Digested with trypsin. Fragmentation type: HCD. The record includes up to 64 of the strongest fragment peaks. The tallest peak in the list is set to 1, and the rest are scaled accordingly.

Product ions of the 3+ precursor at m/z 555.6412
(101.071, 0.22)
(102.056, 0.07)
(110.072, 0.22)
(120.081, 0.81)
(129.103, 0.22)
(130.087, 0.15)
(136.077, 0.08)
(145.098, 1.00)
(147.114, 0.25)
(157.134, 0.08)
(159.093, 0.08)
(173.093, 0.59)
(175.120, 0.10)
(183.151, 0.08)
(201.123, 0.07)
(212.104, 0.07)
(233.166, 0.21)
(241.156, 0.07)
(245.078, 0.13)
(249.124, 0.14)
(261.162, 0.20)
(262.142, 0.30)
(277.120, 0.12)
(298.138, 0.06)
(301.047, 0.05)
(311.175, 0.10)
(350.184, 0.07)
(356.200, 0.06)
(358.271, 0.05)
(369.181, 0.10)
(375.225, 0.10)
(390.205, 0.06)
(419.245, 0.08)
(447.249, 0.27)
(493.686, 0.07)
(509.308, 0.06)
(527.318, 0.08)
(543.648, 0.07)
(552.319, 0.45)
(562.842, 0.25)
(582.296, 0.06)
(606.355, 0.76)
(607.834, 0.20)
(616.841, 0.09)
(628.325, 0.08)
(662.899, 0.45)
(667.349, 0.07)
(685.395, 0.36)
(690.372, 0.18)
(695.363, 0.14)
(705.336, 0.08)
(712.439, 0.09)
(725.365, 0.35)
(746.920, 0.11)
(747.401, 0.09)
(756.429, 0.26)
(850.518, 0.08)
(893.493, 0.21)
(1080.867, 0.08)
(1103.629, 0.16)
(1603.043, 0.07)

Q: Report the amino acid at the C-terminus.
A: Lysine, written K.

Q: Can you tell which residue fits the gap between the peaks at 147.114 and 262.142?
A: Gap: 115.028 | Match: aspartate (D) | Residue mass: 115.027

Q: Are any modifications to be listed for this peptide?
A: Modifications to report: none.

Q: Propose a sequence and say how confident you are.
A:
#1 TAIFEPLHAPNVIDK, 99%

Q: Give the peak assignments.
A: 102.06 is imm. E; 110.07 is imm. H; 120.08 is imm. F; 129.10 is y1-H2O; 130.09 is y1-NH3; 145.10 is a2; 147.11 is y1; 173.09 is b2; 212.10 is int(PN); 233.17 is int(IF-CO); 249.12 is int(FE-CO); 261.16 is int(IF); 262.14 is y2; 277.12 is int(FE); 311.18 is int(PNV); 375.23 is y3; 390.21 is int(IFE); 419.25 is int(PLHA); 447.25 is y8++; 552.32 is y10++; 607.83 is y11-H2O++; 616.84 is y11++; 685.40 is y6; 690.37 is y12++; 746.92 is y13++; 756.43 is y7; 893.49 is y8; 1103.63 is y10

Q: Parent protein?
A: L-lactate dehydrogenase (cytochrome) (CYB2, P00175), residues 139 to 153.

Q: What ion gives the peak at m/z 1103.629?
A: The peak at m/z 1103.629 is y10: the last 10 residues (PLHAPNVIDK), charge 1+.

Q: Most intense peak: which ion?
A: That peak, m/z 145.098, is a2: the first 2 residues (TA), charge 1+, minus CO.